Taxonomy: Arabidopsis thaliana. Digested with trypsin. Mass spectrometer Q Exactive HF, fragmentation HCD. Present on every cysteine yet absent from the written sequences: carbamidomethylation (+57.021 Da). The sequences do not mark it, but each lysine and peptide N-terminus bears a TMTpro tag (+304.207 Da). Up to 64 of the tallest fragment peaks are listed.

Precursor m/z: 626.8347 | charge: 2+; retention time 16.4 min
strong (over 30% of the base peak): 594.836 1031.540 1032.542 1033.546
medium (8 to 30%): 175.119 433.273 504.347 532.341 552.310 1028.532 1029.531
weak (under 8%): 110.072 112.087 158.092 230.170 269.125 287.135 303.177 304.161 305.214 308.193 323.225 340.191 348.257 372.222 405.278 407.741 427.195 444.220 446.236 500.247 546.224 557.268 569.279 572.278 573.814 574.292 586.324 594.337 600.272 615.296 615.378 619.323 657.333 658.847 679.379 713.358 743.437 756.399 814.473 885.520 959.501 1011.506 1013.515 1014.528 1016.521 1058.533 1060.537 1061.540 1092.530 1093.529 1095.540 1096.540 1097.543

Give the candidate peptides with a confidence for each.
QVM(ox)QAAER, 0.99

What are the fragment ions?
112.09 = imm R-17; 158.09 = y_1-17; 175.12 = y_1; 287.14 = y_2-17; 304.16 = y_2; 305.21 = whole tag; 405.28 = a_1; 433.27 = b_1; 446.24 = y_4; 504.35 = a_2; 532.34 = b_2; 557.27 = y_5-17; 574.29 = y_5; 594.84 = precursor-64^2; 615.38 = b_3-64; 657.33 = y_6-64; 679.38 = b_3; 743.44 = b_4-64; 756.40 = y_7-64; 814.47 = b_5-64; 1060.54 = b_7-18; 1061.54 = b_7-18 13C

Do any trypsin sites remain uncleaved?
None were missed.

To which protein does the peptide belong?
Coatomer subunit alpha-2 (At2g21390, Q9SJT9), residues 1137 to 1144 (other genes whose proteins hold it: 1).

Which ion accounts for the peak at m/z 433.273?
m/z 433.273 corresponds to b_1, i.e. the first residue (Q), charge 1+.

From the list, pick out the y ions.
y1, y2, y4 and y5.